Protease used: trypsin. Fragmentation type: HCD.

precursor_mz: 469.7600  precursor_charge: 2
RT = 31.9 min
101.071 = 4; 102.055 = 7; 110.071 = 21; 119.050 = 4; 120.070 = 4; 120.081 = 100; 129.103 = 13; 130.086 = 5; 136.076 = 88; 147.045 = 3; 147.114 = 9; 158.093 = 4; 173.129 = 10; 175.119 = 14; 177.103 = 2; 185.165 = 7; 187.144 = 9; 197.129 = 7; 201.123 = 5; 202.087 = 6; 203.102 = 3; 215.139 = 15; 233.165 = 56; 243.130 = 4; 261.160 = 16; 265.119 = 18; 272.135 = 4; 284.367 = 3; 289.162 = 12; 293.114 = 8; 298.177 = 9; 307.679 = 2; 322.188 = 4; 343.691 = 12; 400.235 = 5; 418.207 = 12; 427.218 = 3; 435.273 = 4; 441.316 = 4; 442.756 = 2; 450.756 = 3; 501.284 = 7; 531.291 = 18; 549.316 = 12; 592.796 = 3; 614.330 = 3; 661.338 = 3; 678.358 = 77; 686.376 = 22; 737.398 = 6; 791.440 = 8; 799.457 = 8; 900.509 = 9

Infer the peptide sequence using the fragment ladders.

Since the precursor at m/z 469.7600 has charge 2+, its neutral mass is 937.505 Da.

The y series is read from the C-terminus and starts from water plus a proton (19.018):
y1 175.119: +156.101 = R
y2 289.162: +114.043 = N
y3 418.207: +129.045 = E
y4 531.291: +113.084 = L/I
y5 678.358: +147.067 = F
y6 791.440: +113.082 = L/I
Final y -> MH+: 147.07 = F

The peptide in the match is FLFIENR, at 937.502 Da by calculation. These steps cannot tell L from I.

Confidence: very strong, 99%
Assigned peaks:
immonium F	120.081
y5	678.358
a2	233.165
y4	531.291
b2	261.160
y1	175.119
y3	418.207
y2	289.162
y6	791.440
immonium E	102.055
y1-NH3	158.093
y2-NH3	272.135
Likely interfering peptide: YEITTIHNLFR [z=3] - b2 293.114, y2 322.188, y3 435.273, y4 549.316, y5 686.376, y6 799.457, y7 900.509